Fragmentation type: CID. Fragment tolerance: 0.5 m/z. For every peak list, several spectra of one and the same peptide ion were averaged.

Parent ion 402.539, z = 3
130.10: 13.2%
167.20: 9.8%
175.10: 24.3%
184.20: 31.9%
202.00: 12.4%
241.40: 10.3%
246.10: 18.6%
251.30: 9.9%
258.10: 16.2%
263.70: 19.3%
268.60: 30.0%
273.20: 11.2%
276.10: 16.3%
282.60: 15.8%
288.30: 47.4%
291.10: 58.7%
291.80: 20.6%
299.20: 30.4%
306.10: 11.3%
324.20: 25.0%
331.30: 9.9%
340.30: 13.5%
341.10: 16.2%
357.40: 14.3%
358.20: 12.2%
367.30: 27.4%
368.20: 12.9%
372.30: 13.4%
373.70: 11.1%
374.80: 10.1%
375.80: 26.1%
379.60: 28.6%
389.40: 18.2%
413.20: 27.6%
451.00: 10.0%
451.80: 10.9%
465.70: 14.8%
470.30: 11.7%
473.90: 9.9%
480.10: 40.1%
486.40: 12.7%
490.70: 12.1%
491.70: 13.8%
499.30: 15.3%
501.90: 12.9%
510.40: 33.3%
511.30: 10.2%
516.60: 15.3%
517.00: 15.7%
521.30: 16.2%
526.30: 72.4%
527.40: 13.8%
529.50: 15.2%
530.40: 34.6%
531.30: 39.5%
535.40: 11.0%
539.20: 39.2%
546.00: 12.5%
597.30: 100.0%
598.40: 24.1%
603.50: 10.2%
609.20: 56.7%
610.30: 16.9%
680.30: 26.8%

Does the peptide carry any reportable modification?
The answer is yes: oxidation on M2.

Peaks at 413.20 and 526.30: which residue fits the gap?
The difference is 113.10, which corresponds to leucine or isoleucine (L/I), residue mass 113.08.

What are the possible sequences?
1. QM(ox)HLARFMR, probability 95%

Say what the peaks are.
y(1) at 175.10 | b(2)-18 at 258.10 | b(4)^2 at 263.70 | b(2) at 276.10 | b(5)^2 at 299.20 | y(2) at 306.10 | b(3) at 413.20 | b(7)^2 at 451.00 | y(7)^2 at 465.70 | b(4) at 526.30 | b(4) 13C at 527.40 | y(8)^2 at 539.20 | b(5) at 597.30 | b(5) 13C at 598.40 | y(4) at 609.20 | y(4) 13C at 610.30 | y(5) at 680.30

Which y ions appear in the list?
y1, y2, y4, y5, y7 and y8.

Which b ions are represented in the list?
b2, b3, b4, b5 and b7.

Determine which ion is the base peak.
mz=597.30; ion=b(5); description=the first 5 residues (QMHLA), charge 1+

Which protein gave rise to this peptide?
DNA repair protein rhp51 (rhp51, P36601), residues 264 to 272.